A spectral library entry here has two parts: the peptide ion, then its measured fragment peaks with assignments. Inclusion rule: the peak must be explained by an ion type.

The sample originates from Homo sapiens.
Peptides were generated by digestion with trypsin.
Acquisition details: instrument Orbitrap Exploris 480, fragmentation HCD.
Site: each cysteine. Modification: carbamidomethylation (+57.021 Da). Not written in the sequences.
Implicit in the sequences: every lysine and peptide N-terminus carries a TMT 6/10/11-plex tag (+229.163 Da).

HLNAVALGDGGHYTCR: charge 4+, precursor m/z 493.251
110.071	88	imm H
112.087	19	imm R-NH3
133.043	9	imm C(cam)
136.075	13	imm Y
143.118	11	int AV-CO
157.133	44	int AL-CO
158.092	11	y1-NH3
171.113	15	int AV
175.119	23	y1
184.119	13	b1²⁺
185.129	16	int AL
230.170	69	intact tag
240.661	11	b2²⁺
252.109	6	int GGH
297.682	100	b3²⁺
333.201	48	b4²⁺
335.147	6	y2
339.233	17	a1
367.229	86	b1
368.664	17	y5²⁺
425.682	18	y7²⁺
436.198	25	y3
480.314	35	b2
511.710	8	y9²⁺
594.358	32	b3
599.259	47	y4
637.402	9	a4
665.394	37	b4
736.317	9	y5
764.460	6	b5
850.364	29	y7
965.380	6	y8
1022.406	27	y9
Chance of being right: 0.99

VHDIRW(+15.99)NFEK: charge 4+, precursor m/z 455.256
110.071	73	imm H
112.087	5	imm R-NH3
120.081	100	imm F
230.170	64	intact tag
233.652	24	b2²⁺
253.094	3	int HD
253.166	6	y2²⁺
284.173	4	b5³⁺
291.166	18	b3²⁺
301.244	25	a1
329.238	48	b1
351.534	4	b6³⁺
376.276	92	y1
389.548	4	b7³⁺
417.243	8	b5-NH3²⁺
425.758	18	b5²⁺
466.303	10	b2
475.754	4	y5-H2O²⁺
487.307	23	y2-H2O
505.320	45	y2
526.794	10	b6²⁺
554.298	3	y6-NH3²⁺
562.809	4	y6²⁺
563.308	6	b3-H2O
574.815	3	b7-H2O²⁺
575.299	5	b7-NH3²⁺
581.324	54	b3
583.817	32	b7²⁺
586.310	16	int IRW(+15.99)N
610.343	4	y7-H2O²⁺
619.350	16	y7²⁺
652.389	14	y3
676.859	13	y8²⁺
694.414	4	b4
749.407	4	y4-NH3
766.425	3	y4
833.474	4	b5-NH3
Chance of being right: 0.90